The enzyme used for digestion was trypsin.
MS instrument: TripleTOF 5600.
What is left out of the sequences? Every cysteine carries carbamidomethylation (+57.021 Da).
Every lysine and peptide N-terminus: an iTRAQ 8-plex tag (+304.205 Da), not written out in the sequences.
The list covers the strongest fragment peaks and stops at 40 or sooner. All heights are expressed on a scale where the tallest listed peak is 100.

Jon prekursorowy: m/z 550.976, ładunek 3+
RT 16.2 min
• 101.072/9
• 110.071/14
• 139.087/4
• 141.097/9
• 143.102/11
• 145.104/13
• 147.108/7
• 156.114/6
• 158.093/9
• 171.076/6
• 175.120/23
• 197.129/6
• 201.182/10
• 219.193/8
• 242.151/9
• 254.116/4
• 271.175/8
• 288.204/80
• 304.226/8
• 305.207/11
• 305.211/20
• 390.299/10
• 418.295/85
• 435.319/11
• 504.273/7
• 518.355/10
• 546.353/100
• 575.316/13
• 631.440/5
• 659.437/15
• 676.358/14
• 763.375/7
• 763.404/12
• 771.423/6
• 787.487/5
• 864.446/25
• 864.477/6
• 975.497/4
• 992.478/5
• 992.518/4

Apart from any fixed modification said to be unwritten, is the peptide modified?
The answer is no.

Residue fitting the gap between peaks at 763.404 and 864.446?
The observed gap, 101.042, agrees with the residue mass of threonine (T), 101.048.

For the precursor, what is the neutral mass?
A neutral mass of 1649.906 Da follows from (m/z − 1.00728) × 3.

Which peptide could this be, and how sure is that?
LQIQTSTATDLR - 0.99

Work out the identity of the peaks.
546.353 [b2], 418.295 [b1], 288.204 [y2], 864.446 [y8], 175.120 [y1], 305.211 [whole tag], 659.437 [b3], 676.358 [y6], 575.316 [y5], 763.404 [y7], 518.355 [a2], 390.299 [a1], 101.072 [immonium Q], 242.151 [internal-QI], 158.093 [y1-NH3], 271.175 [y2-NH3], 504.273 [y4], 631.440 [a3], 787.487 [b4], 992.518 [y9]

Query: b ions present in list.
b1, b2, b3 and b4.

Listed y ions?
y1, y2, y4, y5, y6, y7, y8 and y9.

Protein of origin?
Citrate synthase (Ahy_B08g090967, A0A444Y174), residues 30 to 41; the same sequence is also encoded elsewhere (other genes: 2).

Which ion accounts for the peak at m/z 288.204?
The peak at m/z 288.204 is the ion y2, which here means the last 2 residues (LR), charge 1+.